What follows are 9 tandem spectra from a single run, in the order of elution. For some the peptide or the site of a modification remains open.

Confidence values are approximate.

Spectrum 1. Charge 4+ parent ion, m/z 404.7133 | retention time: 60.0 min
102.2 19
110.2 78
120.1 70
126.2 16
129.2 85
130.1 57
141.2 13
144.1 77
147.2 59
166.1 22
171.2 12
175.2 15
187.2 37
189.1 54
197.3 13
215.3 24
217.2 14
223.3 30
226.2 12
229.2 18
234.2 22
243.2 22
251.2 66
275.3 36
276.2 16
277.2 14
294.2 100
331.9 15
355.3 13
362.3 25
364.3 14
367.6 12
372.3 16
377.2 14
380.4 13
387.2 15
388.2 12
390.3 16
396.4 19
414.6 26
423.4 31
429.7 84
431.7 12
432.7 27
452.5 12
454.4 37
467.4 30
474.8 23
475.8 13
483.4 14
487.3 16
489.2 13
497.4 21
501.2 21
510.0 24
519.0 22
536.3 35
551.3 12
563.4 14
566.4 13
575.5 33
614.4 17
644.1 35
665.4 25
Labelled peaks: 110.2 -> imm. H; 120.1 -> imm. F; 129.2 -> y(1)-H2O; 147.2 -> y(1); 189.1 -> a(2); 217.2 -> b(2); 234.2 -> b(4)^2; 294.2 -> y(2); 355.3 -> b(6)^2; 423.4 -> y(3); 429.7 -> y(10)^3; 454.4 -> y(7)^2; 467.4 -> b(4) or y(11)^3; 519.0 -> y(8)^2; 536.3 -> y(4); 575.5 -> y(9)^2; 644.1 -> y(10)^2; 665.4 -> y(5)
Interpretation: DTLHLEGK[+57.0215]ELEFK (favoured, 70%)

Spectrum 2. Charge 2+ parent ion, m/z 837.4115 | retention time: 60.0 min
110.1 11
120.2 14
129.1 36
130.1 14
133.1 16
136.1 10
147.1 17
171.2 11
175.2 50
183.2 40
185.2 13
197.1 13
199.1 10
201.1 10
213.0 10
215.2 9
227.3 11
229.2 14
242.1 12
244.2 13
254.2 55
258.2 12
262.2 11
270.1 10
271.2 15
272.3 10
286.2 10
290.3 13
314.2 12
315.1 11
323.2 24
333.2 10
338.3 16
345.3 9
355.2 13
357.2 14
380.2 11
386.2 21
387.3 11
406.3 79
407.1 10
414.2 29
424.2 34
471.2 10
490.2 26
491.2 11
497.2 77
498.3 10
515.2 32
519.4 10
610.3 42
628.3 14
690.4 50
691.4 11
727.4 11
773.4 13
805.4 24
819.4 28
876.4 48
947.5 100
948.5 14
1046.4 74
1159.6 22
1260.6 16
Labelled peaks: 175.2 -> y(1); 183.2 -> b(2); 254.2 -> b(3); 386.2 -> a(4); 414.2 -> b(4); 490.2 -> y(4); 491.2 -> y(4) iso1; 497.2 -> b(5)-H2O; 498.3 -> b(5)-H2O iso1; 515.2 -> b(5); 610.3 -> b(6)-H2O; 628.3 -> b(6); 690.4 -> y(6); 691.4 -> y(6) iso1; 727.4 -> b(7); 805.4 -> y(7); 876.4 -> y(8); 947.5 -> y(9); 948.5 -> y(9) iso1; 1046.4 -> y(10); 1159.6 -> y(11); 1260.6 -> y(12)
Interpretation: [+26.0157]-VGAC[+57.0215]TLVAADAETVDR (probable, 85%)
Share of listed intensity explained: 55%
Backbone bonds with an ion: 11 of 15

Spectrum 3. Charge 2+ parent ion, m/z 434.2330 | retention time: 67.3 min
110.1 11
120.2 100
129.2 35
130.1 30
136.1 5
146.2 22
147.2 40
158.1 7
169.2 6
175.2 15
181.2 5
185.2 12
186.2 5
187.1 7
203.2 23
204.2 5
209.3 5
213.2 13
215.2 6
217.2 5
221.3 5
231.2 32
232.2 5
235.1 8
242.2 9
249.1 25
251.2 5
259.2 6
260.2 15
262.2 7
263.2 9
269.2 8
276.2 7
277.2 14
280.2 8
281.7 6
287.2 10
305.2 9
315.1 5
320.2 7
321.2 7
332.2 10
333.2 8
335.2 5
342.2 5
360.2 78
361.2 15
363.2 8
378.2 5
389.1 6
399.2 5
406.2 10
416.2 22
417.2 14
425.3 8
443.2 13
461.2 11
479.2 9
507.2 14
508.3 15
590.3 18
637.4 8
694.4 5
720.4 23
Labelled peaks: 120.2 -> imm. F; 129.2 -> y(1)-H2O; 146.2 -> a(1); 147.2 -> y(1); 203.2 -> a(2); 213.2 -> b(2)-H2O; 231.2 -> b(2); 242.2 -> y(2)-H2O; 260.2 -> y(2); 332.2 -> a(3); 342.2 -> b(3)-H2O; 360.2 -> b(3); 425.3 -> p-H2O^2; 479.2 -> a(4); 507.2 -> b(4); 508.3 -> y(4); 590.3 -> b(5)-H2O; 637.4 -> y(5); 694.4 -> y(6)
Interpretation: [+26.0157]-FGEFTLK (probable, 85%)
Share of listed intensity explained: 52%
Backbone bonds with an ion: 6 of 6

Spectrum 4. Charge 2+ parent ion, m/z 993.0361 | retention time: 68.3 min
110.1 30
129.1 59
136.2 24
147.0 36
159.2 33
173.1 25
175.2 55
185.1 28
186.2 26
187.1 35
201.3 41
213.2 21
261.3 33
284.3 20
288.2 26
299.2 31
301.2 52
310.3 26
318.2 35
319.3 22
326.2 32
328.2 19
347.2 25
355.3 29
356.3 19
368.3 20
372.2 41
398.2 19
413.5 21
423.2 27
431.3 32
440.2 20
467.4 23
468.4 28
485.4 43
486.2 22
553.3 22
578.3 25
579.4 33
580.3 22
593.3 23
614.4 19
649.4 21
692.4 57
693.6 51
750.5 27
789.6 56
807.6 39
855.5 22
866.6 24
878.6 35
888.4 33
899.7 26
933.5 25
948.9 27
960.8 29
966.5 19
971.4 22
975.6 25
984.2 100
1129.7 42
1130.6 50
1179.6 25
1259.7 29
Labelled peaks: 110.1 -> imm. H; 159.2 -> a(2); 175.2 -> y(1); 187.1 -> b(2); 288.2 -> y(2); 355.3 -> b(4)-NH3; 372.2 -> b(4); 467.4 -> b(5)-H2O; 468.4 -> b(5)-NH3; 485.4 -> b(5); 593.3 -> y(5); 692.4 -> y(6); 750.5 -> y(13)^2; 807.6 -> y(7); 855.5 -> b(8); 878.6 -> y(8); 899.7 -> y(16)^2; 975.6 -> b(9)-NH3 or y(9)-NH3; 1129.7 -> y(10)
Interpretation: SVGQLLKEHNADVTGFIR at M+1 (secure, 99%)
Share of listed intensity explained: 32%
Backbone bonds with an ion: 10 of 17

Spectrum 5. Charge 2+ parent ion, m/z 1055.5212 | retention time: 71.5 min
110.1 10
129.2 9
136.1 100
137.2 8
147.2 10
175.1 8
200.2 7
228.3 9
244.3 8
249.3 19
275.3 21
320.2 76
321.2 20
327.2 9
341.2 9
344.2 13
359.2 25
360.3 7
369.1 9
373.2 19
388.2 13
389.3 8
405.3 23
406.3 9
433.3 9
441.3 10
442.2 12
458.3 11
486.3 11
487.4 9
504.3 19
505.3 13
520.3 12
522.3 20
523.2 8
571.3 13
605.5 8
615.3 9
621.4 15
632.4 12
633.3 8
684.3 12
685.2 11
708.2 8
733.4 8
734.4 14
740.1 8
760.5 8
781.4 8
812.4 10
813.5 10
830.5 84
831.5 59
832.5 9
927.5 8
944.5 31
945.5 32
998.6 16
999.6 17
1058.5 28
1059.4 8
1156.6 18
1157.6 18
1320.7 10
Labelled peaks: 129.2 -> a(2) or y(1)-H2O; 136.1 -> imm. Y; 147.2 -> y(1); 320.2 -> b(3); 389.3 -> y(3); 405.3 -> a(4); 433.3 -> b(4); 486.3 -> y(4)-H2O; 504.3 -> y(4); 615.3 -> y(5)-NH3; 632.4 -> y(5); 733.4 -> y(6); 812.4 -> y(7)-H2O; 830.5 -> y(7); 927.5 -> y(8)-H2O; 945.5 -> y(8); 1058.5 -> y(9); 1059.4 -> y(9) iso1; 1157.6 -> y(10); 1320.7 -> y(11)
Interpretation: VGYINDQYVLN[+0.9840]PTQDELK (probable, 90%)
Share of listed intensity explained: 46%
Backbone bonds with an ion: 12 of 17

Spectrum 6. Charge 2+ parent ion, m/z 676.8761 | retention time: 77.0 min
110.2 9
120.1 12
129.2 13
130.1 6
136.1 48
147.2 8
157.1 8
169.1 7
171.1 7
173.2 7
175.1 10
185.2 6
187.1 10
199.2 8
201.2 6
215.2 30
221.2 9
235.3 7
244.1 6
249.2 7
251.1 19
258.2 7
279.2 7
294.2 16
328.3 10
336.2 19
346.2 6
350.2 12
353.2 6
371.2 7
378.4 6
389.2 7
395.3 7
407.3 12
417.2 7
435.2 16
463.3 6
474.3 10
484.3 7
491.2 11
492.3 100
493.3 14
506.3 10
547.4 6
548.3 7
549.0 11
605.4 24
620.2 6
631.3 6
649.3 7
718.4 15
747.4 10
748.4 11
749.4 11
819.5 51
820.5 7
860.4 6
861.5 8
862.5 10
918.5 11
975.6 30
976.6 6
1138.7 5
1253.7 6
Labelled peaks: 120.1 -> imm. F; 129.2 -> y(1)-H2O; 136.1 -> imm. Y; 147.2 -> y(1); 187.1 -> a(2); 215.2 -> b(2); 294.2 -> y(2); 350.2 -> a(3); 395.3 -> y(3); 407.3 -> a(4); 417.2 -> b(4)-H2O; 435.2 -> b(4); 474.3 -> y(4)-H2O; 492.3 -> y(4); 493.3 -> y(4) iso1; 506.3 -> a(5); 605.4 -> y(5); 718.4 -> y(6); 748.4 -> b(7); 819.5 -> y(7); 820.5 -> y(7) iso1; 861.5 -> b(8); 918.5 -> y(8); 975.6 -> y(9); 976.6 -> y(9) iso1; 1138.7 -> y(10); 1253.7 -> y(11)
Interpretation: VN[+0.9840]YGVTLLPTFK (secure, 99%)
Share of listed intensity explained: 62%
Backbone bonds with an ion: 11 of 11

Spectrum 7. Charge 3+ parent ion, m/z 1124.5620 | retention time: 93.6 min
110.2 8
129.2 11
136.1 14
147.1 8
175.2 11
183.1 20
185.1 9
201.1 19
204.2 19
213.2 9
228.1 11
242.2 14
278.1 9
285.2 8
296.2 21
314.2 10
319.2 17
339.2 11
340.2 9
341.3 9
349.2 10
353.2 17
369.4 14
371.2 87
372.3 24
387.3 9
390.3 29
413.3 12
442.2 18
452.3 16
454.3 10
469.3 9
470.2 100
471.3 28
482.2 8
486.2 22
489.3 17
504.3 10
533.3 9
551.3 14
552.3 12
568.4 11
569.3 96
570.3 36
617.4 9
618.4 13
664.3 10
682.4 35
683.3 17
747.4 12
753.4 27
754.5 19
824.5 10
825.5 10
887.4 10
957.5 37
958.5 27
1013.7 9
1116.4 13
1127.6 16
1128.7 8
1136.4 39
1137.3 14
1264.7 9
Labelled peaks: 110.2 -> imm. H; 136.1 -> imm. Y; 147.1 -> y(1); 183.1 -> b(2)-H2O; 201.1 -> b(2); 204.2 -> y(2); 296.2 -> b(3)-H2O; 314.2 -> b(3); 319.2 -> y(3); 353.2 -> b(4)-H2O; 371.2 -> b(4); 372.3 -> b(4) iso1; 390.3 -> y(4); 452.3 -> b(5)-H2O; 470.2 -> b(5); 489.3 -> y(5); 551.3 -> b(6)-H2O or b(12)^2; 569.3 -> b(6); 570.3 -> b(6) iso1; 618.4 -> y(6); 664.3 -> b(7)-H2O; 682.4 -> b(7); 683.3 -> b(7) iso1; 747.4 -> y(7); 753.4 -> b(8); 824.5 -> b(9); 957.5 -> y(9); 958.5 -> y(9) iso1; 1127.6 -> y(11); 1128.7 -> y(11) iso1; 1136.4 -> y(22)^2; 1264.7 -> y(12)
Interpretation: [+42.0106]-ASLGVVIAAGGYPGSYSTGDEIHGLPLEEVADGK (probable, 85%)
Share of listed intensity explained: 69%
Backbone bonds with an ion: 19 of 33

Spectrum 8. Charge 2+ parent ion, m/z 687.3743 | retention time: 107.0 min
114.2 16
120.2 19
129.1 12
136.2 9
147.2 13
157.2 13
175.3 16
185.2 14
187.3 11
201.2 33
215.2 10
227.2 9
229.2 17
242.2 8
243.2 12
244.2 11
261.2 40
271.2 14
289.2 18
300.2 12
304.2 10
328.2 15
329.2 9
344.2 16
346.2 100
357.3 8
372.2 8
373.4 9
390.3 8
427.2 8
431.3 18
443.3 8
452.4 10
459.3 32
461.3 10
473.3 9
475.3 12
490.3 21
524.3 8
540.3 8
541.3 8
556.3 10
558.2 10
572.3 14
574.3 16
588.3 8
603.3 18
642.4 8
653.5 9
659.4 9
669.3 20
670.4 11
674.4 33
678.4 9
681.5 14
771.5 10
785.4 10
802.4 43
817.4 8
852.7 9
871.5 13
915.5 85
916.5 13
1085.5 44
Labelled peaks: 120.2 -> imm. F; 157.2 -> y(1)-H2O; 175.3 -> y(1); 261.2 -> a(2); 271.2 -> b(2)-H2O; 289.2 -> b(2); 304.2 -> y(2); 328.2 -> b(3)-H2O; 346.2 -> b(3); 431.3 -> a(4); 459.3 -> b(4); 490.3 -> y(4); 572.3 -> b(5); 603.3 -> y(5); 674.4 -> y(6); 678.4 -> p-H2O^2; 771.5 -> b(7); 785.4 -> y(7)-NH3; 802.4 -> y(7); 915.5 -> y(8); 916.5 -> y(8) iso1; 1085.5 -> y(10)
Interpretation: [+42.0106]-VFGILQALGEER (favoured, 80%)

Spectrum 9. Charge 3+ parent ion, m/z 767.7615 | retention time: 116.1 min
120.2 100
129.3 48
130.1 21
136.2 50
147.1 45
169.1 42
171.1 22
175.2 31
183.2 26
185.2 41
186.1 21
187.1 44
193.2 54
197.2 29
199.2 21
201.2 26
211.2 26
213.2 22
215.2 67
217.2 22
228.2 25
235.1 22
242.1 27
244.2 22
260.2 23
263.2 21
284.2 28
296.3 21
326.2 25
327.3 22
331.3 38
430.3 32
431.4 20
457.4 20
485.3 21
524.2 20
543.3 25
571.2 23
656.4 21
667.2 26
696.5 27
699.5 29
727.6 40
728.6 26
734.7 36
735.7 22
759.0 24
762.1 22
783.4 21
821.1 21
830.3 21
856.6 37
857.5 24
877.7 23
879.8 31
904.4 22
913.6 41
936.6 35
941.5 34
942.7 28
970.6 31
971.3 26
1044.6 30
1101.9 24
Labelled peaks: none
Interpretation: none found

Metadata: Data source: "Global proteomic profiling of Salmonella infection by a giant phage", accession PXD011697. The analysed material came from Salmonella phage SPN3US. Protease: trypsin. Recorded on Orbitrap Fusion Lumos. Expect fragment mass errors of up to 0.5 m/z.